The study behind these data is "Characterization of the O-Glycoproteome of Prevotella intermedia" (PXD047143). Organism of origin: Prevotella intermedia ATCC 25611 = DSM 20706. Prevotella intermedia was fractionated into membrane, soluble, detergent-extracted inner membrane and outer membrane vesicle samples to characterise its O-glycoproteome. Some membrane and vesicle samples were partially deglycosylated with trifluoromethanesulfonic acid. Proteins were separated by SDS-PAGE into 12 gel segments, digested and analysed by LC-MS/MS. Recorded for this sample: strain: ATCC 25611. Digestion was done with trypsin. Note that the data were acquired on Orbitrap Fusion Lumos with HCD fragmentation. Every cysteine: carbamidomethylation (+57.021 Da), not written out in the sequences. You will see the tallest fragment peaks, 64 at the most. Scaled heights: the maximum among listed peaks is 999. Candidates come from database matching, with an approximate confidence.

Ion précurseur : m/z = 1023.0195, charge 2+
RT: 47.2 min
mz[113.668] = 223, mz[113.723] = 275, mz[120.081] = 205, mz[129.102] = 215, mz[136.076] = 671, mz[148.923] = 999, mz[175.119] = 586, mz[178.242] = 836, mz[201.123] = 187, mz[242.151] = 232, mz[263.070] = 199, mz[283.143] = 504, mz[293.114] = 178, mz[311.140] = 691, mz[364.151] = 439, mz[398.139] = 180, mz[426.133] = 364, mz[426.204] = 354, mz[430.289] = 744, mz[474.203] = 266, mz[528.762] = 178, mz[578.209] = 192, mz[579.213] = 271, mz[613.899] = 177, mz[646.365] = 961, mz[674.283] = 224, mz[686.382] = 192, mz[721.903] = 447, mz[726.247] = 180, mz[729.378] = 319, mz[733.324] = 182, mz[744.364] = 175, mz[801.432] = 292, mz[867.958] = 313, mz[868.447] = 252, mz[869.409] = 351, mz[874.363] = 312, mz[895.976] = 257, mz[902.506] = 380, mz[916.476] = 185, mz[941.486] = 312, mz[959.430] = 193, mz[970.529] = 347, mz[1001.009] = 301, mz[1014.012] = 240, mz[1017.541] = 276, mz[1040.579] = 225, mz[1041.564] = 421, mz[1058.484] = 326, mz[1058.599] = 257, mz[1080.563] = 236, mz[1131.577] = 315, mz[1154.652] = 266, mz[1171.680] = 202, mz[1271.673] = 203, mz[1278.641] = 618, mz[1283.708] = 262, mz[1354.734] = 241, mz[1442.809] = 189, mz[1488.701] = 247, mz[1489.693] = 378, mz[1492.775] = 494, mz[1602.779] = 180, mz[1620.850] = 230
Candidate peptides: {"YFYEAAELALIDTDVRR": 0.99}
Mods: none; Calculated monoisotopic mass: 2044.0266 Da; Mass error: -1.0 ppm; Share of listed intensity explained: 48%; Cleavages seen: 11 of 16; Observed mass: 2044.024 Da
Labelled peaks: 646.365 = y5+ | 430.289 = y3+ | 311.140 = b2+ | 136.076 = Imm-Y | 175.119 = y1+ | 283.143 = a2+ | 721.903 = y13++ | 364.151 = int(YEA) | 1041.564 = y9-NH3+ | 970.529 = y8-NH3+ | 1058.484 = b9+ | 867.958 = y15++ | 874.363 = b7+ | 941.486 = y16++ | 474.203 = b3+ | 1154.652 = y10-NH3+ | 1283.708 = y11-NH3+ | 1058.599 = y9+ | 1354.734 = y12-NH3+ | 1014.012 = p-H2O++ | 1040.579 = y9-H2O+ | 674.283 = b5+ | 120.081 = Imm-F | 1171.680 = y10+ | 686.382 = y12++ | 1442.809 = y13+ | 293.114 = int(YE) | 744.364 = y6-NH3+